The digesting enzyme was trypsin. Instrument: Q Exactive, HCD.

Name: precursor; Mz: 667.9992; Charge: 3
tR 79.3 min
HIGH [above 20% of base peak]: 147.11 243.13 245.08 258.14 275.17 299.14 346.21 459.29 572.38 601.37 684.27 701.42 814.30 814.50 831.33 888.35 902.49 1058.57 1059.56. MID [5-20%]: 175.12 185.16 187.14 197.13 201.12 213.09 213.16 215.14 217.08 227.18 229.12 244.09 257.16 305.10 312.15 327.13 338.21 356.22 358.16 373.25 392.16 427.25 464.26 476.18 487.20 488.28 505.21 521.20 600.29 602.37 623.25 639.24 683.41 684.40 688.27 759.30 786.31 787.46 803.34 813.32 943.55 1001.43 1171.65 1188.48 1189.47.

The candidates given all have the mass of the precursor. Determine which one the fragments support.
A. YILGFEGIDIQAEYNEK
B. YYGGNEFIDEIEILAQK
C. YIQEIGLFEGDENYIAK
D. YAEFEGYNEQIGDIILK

Option B, YYGGNEFIDEIEILAQK.

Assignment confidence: 0.99
Assignments:
147.11 y1
275.17 y2
346.21 y3
459.29 y4
572.38 y5
701.42 y6
814.50 y7
943.55 y8
1058.57 y9
1171.65 y10
327.13 b2
684.27 b6
831.33 b7
1188.48 b10
257.16 y2-18
258.14 y2-17
683.41 y6-18
684.40 y6-17
813.32 b7-18
814.30 b7-17
299.14 a2
803.34 a7
201.12 int. ID-28
215.14 int. EI-28
217.08 int. DE-28
227.18 int. IL
229.12 int. ID
243.13 int. EI
244.09 int. NE
245.08 int. DE
338.21 int. IEI-18
356.22 int. IEI
358.16 int. IDE
392.16 int. YGGN
427.25 int. EILA
487.20 int. DEIE